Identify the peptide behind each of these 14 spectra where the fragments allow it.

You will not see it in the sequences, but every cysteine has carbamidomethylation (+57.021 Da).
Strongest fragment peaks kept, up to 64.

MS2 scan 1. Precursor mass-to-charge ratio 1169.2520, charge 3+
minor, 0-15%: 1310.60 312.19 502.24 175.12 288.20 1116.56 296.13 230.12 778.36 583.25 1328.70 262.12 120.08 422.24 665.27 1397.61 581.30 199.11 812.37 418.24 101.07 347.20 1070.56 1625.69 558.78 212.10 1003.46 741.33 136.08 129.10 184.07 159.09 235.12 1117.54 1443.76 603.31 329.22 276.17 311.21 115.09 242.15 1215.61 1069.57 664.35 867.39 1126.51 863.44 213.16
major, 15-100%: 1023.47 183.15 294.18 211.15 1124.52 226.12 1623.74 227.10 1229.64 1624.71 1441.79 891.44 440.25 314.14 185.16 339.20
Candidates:
1. VLPQIPHWEDILPITQPESWTPNACYAATR at M+2 - very likely
2. VLPQIPHWEDILPITQ[+0.9840]PESWTPNACYAATR at M+1 - long shot
Deamidation and a 13C precursor both add about 1 Da.
Interpreted peaks (top candidate): 175.12 y1 | 276.17 y2 | 347.20 y3 | 418.24 y4 | 581.30 y5 | 741.33 y6 | 812.37 y7 | 1023.47 y9 | 1124.52 y10 | 1310.60 y11 | 1397.61 y12 | 1623.74 y14 | 213.16 b2 | 1215.61 b10 | 1328.70 b11 | 1441.79 b12 | 867.39 y15-H2O^2 | 185.16 a2 | 294.18 PIT-H2O internal | 296.13 PES-H2O internal | 312.19 PIT internal | 314.14 PES internal | 339.20 LPQ internal | 440.25 PITQ internal | 665.27 PHWED internal | 778.36 PHWEDI internal | 101.07 imm Q | 136.08 imm Y | 159.09 imm W

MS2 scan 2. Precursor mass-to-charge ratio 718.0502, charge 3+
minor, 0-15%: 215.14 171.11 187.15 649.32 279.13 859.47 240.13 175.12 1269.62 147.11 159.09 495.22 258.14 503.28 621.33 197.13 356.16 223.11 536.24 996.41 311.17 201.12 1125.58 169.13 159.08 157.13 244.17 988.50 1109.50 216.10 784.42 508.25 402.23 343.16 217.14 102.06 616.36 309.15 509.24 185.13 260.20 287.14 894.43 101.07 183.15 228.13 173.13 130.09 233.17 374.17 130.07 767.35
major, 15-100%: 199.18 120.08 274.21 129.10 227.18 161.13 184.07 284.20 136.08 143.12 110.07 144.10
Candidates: no confident match

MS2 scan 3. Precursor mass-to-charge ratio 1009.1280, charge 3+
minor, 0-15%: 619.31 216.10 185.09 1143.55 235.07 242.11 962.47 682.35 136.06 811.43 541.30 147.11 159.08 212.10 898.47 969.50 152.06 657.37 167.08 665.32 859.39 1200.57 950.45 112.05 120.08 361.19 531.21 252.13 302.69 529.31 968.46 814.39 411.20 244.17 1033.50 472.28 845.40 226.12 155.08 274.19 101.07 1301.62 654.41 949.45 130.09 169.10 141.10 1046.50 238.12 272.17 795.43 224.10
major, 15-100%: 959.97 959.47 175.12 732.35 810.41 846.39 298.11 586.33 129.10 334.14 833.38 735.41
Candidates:
1. NNS[+79.9663]ITGLIQQPSPGSSSDQASAM[+15.9949]AGPSAVR at M+1 - likely
2. NNSIT[+79.9663]GLIQQPSPGSSSDQASAM[+15.9949]AGPSAVR at M+1 - long shot
3. NNSITGLIQQPS[+79.9663]PGSSSDQASAM[+15.9949]AGPSAVR at M+1 - long shot
Localization is not certain.
Interpreted peaks (top candidate): 175.12 y1 | 274.19 y2 | 529.31 y5 | 586.33 y6 | 657.37 y7 | 962.47 y10 | 846.39 y18^2 | 898.47 y10-CH4SO | 1143.55 y12-H2O | 814.39 y18-CH4SO^2 | 298.11 b3-H3PO4 | 411.20 b4-H3PO4 | 682.35 b7-H3PO4 | 795.43 b8-H3PO4 | 224.10 SPG-H2O internal | 226.12 AGP internal | 242.11 SPG internal | 101.07 imm Q

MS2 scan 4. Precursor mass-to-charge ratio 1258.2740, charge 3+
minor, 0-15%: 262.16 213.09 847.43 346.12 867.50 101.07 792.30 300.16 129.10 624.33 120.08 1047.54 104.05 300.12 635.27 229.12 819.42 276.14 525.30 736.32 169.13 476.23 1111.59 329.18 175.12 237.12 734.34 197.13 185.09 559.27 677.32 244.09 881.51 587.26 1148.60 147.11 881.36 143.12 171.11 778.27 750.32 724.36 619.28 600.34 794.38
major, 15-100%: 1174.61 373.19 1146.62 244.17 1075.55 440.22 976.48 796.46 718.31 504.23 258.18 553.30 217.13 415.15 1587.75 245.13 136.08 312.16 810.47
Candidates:
1. YRDELGIEVVPFQMMTYLPDSDE[+14.0157]YAPVDQIPK - long shot
2. YRDELGIEVVPFQMMTYLPDSD[+14.0157]EYAPVDQIPK - long shot
3. YRDELGIEVVPFQMMTYLPD[+14.0157]SDEYAPVDQIPK - long shot
Localization is not certain.
Interpreted peaks (top candidate): 147.11 y1 | 244.17 y2 | 600.34 y5 | 796.46 y7 | 867.50 y8 | 1587.75 y14 | 794.38 y14^2 | 677.32 b5 | 734.34 b6 | 847.43 b7 | 976.48 b8 | 1075.55 b9 | 1174.61 b10 | 129.10 y1-H2O | 1047.54 a9 | 1146.62 a10 | 300.12 PDS internal | 300.16 ELG internal | 312.16 PVD internal | 346.12 SDE[+14.0157] internal | 373.19 PFQ internal | 415.15 PDSD internal | 440.22 PVDQ internal | 504.23 PFQM internal | 553.30 PVDQI internal | 635.27 PFQMM internal | 736.32 PFQMMT internal | 101.07 imm Q | 104.05 imm M | 120.08 imm F | 136.08 imm Y

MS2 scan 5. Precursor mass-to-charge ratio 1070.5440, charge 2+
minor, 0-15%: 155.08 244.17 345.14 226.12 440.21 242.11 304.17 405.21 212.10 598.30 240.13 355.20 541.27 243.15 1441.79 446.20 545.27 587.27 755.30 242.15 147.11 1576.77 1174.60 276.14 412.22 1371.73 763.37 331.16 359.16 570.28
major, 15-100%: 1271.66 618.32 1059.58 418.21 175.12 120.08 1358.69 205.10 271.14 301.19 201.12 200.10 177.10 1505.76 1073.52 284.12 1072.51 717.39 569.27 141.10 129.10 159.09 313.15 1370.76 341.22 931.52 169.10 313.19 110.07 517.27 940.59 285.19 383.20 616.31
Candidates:
1. GFVTGTAFSPDGATLVTVGADR at M+1 - near certain
Interpreted peaks: 175.12 y1 | 418.21 y4 | 517.27 y5 | 618.32 y6 | 717.39 y7 | 931.52 y9 | 1059.58 y11 | 1174.60 y12 | 1271.66 y13 | 1358.69 y14 | 1505.76 y15 | 205.10 b2 | 304.17 b3 | 405.21 b4 | 545.27 b6-H2O | 616.31 b7-H2O | 763.37 b8-H2O | 177.10 a2 | 201.12 VT internal | 331.16 TGTA internal | 120.08 imm F

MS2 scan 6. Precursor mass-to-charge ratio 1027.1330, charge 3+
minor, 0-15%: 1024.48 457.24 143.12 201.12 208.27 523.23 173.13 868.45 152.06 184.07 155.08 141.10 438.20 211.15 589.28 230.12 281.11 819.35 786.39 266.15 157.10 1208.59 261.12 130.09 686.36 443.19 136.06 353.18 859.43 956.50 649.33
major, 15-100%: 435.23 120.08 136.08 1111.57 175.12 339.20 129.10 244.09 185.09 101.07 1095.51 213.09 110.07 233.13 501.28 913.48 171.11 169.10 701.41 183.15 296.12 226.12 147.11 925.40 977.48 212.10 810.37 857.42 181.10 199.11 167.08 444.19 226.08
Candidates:
1. QNS[+79.9663]TATKEPSVAGT[+79.9663]PLQIAVDSAQEYGR at M+1 - long shot
2. QNST[+79.9663]ATKEPSVAGT[+79.9663]PLQIAVDSAQEYGR at M+1 - long shot
3. QNSTAT[+79.9663]KEPSVAGT[+79.9663]PLQIAVDSAQEYGR at M+1 - long shot
4. QNS[+79.9663]TATKEPS[+79.9663]VAGTPLQIAVDSAQEYGR at M+1 - long shot
Localization is not certain.
Interpreted peaks (top candidate): 175.12 y1 | 810.37 y7 | 925.40 y8 | 1024.48 y9 | 1095.51 y10 | 1208.59 y11 | 226.08 b2-NH3 | 101.07 a1 | 136.08 imm Y

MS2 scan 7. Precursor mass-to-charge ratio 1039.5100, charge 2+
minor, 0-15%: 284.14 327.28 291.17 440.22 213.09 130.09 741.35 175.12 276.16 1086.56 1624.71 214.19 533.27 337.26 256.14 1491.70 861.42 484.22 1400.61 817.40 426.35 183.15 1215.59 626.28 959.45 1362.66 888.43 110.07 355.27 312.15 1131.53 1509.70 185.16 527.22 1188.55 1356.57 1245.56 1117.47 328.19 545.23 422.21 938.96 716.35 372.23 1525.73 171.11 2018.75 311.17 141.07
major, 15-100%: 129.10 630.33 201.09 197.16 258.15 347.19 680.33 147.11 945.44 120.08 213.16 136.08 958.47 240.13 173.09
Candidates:
1. EAVGTEGAFEKAEQPWAEK at M+1 - very likely
Interpreted peaks: 147.11 y1 | 276.16 y2 | 347.19 y3 | 533.27 y4 | 630.33 y5 | 958.47 y8 | 1086.56 y9 | 1215.59 y10 | 1362.66 y11 | 938.96 y17^2 | 201.09 b2 | 129.10 y1-H2O | 130.09 y1-NH3 | 258.15 y2-H2O | 741.35 y6-NH3 | 440.22 b5-H2O | 626.28 b7-H2O | 173.09 a2 | 484.22 PWAE internal | 120.08 imm F

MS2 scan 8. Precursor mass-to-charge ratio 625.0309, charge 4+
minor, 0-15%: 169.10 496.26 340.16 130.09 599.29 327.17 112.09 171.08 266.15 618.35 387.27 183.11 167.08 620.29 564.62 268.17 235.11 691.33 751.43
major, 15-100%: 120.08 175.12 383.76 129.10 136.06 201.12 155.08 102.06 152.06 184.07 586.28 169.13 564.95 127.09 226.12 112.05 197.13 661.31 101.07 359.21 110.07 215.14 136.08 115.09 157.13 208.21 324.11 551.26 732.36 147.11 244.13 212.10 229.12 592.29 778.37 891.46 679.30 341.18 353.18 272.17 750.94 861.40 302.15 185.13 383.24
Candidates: no reliable match

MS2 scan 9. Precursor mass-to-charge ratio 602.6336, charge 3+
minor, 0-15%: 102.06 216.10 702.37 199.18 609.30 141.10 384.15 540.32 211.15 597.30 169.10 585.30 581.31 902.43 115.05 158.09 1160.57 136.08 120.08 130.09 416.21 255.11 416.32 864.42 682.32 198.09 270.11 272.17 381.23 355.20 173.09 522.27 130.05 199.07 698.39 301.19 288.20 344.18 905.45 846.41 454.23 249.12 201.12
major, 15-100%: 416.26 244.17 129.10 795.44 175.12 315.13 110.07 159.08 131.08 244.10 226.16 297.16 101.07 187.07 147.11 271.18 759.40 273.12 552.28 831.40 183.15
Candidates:
1. TGGGEPLSSSHPSAPAQPK at M+1 - near certain
Interpreted peaks: 147.11 y1 | 244.17 y2 | 540.32 y5 | 698.39 y7 | 795.44 y8 | 597.30 y12^2 | 702.37 y14^2 | 159.08 b2 | 216.10 b3 | 273.12 b4 | 129.10 y1-H2O | 130.09 y1-NH3 | 226.16 y2-H2O | 355.20 y3-NH3 | 198.09 b3-H2O | 255.11 b4-H2O | 384.15 b5-H2O | 131.08 a2 | 244.10 GGE internal | 297.16 PAQ internal | 552.28 PSAPAQ internal | 609.30 PLSSSH internal | 101.07 imm Q | 102.06 imm E | 110.07 imm H

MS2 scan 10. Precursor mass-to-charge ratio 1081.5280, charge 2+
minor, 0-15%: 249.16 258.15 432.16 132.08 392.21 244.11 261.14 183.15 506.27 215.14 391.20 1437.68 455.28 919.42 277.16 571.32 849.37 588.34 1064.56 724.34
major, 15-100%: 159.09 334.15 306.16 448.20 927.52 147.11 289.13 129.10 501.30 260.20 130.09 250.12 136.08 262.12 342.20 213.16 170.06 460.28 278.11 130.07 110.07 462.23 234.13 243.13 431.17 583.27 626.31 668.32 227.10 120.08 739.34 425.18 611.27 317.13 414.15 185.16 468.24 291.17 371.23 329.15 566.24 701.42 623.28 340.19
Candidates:
1. WFNYIEENHPEIQAEIK at M+2 - likely
2. WFNYIEEN[+0.9840]HPEIQAEIK at M+1 - long shot
Deamidation and a 13C precursor both add about 1 Da.
Interpreted peaks (top candidate): 147.11 y1 | 260.20 y2 | 460.28 y4 | 588.34 y5 | 701.42 y6 | 927.52 y8 | 1064.56 y9 | 334.15 b2 | 448.20 b3 | 611.27 b4 | 724.34 b5 | 129.10 y1-H2O | 130.09 y1-NH3 | 371.23 y3-H2O | 571.32 y5-NH3 | 431.17 b3-NH3 | 306.16 a2 | 583.27 a4 | 215.14 IE-CO internal | 227.10 PE internal | 243.13 IE internal | 249.16 YI-CO internal | 250.12 NY-CO internal | 262.12 FN internal | 277.16 YI internal | 278.11 NY internal | 329.15 QAE internal | 340.19 PEI internal | 391.20 NYI internal | 425.18 FNY internal | 468.24 PEIQ internal | 668.32 PEIQAE internal | 110.07 imm H | 120.08 imm F | 136.08 imm Y | 159.09 imm W

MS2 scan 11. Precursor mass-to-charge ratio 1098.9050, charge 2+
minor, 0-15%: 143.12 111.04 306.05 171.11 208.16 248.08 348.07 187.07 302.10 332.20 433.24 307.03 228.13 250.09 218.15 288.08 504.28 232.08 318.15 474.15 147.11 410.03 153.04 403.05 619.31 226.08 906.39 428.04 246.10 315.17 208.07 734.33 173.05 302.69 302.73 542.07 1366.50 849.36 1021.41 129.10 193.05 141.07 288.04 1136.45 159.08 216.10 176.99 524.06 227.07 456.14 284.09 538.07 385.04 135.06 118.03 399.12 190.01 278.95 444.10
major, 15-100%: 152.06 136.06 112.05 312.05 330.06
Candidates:
1. AVGEDGDADDDDDGDDDATNAK at M+1 - very likely
Interpreted peaks: 147.11 y1 | 218.15 y2 | 332.20 y3 | 433.24 y4 | 504.28 y5 | 619.31 y6 | 734.33 y7 | 849.36 y8 | 906.39 y9 | 1021.41 y10 | 1136.45 y11 | 1366.50 y13 | 171.11 b2 | 228.13 b3 | 129.10 y1-H2O | 315.17 y3-NH3 | 143.12 a2

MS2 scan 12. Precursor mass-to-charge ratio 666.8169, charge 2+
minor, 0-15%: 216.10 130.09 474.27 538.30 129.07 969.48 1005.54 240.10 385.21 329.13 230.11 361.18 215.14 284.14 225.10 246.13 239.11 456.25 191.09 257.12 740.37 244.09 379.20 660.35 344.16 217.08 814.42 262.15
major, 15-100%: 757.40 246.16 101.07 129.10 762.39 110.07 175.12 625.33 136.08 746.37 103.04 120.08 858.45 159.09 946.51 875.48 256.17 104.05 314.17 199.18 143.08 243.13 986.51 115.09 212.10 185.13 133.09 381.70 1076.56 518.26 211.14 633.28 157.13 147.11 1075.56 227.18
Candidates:
1. MSQQTPWLDGR[+14.0157] - likely
2. MSQQTPWLD[+14.0157]GR - long shot
Localization is not certain.
Interpreted peaks (top candidate): 246.16 y2 | 361.18 y3 | 474.27 y4 | 660.35 y5 | 757.40 y6 | 379.20 y6^2 | 858.45 y7 | 986.51 y8 | 344.16 y3-NH3 | 740.37 y6-NH3 | 969.48 y8-NH3 | 329.13 b3-H2O | 191.09 a2 | 101.07 imm Q | 104.05 imm M | 159.09 imm W

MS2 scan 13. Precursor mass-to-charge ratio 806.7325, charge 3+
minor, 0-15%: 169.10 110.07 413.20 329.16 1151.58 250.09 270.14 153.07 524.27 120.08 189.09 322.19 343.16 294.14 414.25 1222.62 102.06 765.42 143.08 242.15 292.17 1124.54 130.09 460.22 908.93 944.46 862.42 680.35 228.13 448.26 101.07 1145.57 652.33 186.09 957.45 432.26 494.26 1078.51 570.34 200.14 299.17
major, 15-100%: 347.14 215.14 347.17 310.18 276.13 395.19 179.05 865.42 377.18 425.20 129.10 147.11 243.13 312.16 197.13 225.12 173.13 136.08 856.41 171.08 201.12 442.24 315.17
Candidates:
1. ELSTVASPGSEHAGETVLQVDYK at M+1 - near certain
Interpreted peaks: 147.11 y1 | 310.18 y2 | 425.20 y3 | 524.27 y4 | 652.33 y5 | 765.42 y6 | 1151.58 y10 | 1222.62 y11 | 680.35 y12^2 | 865.42 y16^2 | 908.93 y17^2 | 944.46 y18^2 | 243.13 b2 | 129.10 y1-H2O | 130.09 y1-NH3 | 856.41 y16-H2O^2 | 225.12 b2-H2O | 312.16 b3-H2O | 413.20 b4-H2O | 102.06 a1 | 215.14 a2 | 343.16 QVD internal | 101.07 imm Q | 110.07 imm H | 136.08 imm Y

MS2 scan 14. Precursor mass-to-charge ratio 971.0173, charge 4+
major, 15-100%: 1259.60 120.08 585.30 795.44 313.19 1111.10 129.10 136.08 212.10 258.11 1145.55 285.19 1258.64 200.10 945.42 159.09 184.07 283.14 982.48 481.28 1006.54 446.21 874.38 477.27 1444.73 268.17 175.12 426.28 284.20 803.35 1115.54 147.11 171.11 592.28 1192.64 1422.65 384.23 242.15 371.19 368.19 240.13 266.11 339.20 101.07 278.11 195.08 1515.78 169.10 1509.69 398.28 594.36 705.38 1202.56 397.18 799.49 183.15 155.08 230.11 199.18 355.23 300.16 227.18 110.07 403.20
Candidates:
1. NPANPGFINSLIEKYPELAVVQDADRLDAVGAVGLGR at M+2 - toss-up
2. NPANPGFIN[+0.9840]SLIEKYPELAVVQDADRLDAVGAVGLGR at M+1 - long shot
Deamidation and a 13C precursor both add about 1 Da.
Interpreted peaks (top candidate): 175.12 y1 | 799.49 y9 | 1111.10 y22^2 | 1192.64 y23^2 | 212.10 b2 | 283.14 b3 | 397.18 b4 | 195.08 b2-NH3 | 266.11 b3-NH3 | 101.07 imm Q | 120.08 imm F | 136.08 imm Y

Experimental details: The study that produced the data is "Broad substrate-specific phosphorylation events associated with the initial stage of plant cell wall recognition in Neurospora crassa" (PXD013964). This sample is of Neurospora crassa origin. Digestion protease: trypsin. The measurements were made on Q Exactive.